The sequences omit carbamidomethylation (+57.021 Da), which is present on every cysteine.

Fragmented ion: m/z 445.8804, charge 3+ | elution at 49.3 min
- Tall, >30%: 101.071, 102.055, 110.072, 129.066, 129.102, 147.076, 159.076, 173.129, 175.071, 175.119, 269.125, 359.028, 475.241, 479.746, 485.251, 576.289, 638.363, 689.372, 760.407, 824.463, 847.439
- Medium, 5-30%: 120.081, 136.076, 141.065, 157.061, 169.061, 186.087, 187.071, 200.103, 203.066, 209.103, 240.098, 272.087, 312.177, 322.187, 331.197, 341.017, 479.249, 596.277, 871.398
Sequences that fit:
1. SSDAQSALTYHR - 0.99
Elemental formula: C55H86N18O21
Calculated mass: 1334.6215 Da
Precursor error: -1.6 ppm
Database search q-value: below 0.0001
Source protein: Gamma-glutamyltransferase (NEMVEDRAFT_v1g112072, A7SBB1)
Protein positions: 260-271
Observed mass: 1334.619 Da
What each peak is:
101.071	Q immonium
110.072	H immonium
136.076	Y immonium
141.065	internal-SA-H2O
147.076	a2
157.061	b2-H2O
159.076	internal-SA
175.071	b2
175.119	y1
187.071	internal-DA
200.103	internal-AQ
203.066	internal-SD
272.087	b3-H2O
312.177	y2
475.241	y3
479.249	y8-H2O++
479.746	y8-H2O++ isotope
576.289	y4
689.372	y5
760.407	y6
847.439	y7

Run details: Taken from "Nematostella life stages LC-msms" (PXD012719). Sample species: Nematostella vectensis. The digestion used trypsin. Instrument = Q Exactive; fragmentation = HCD.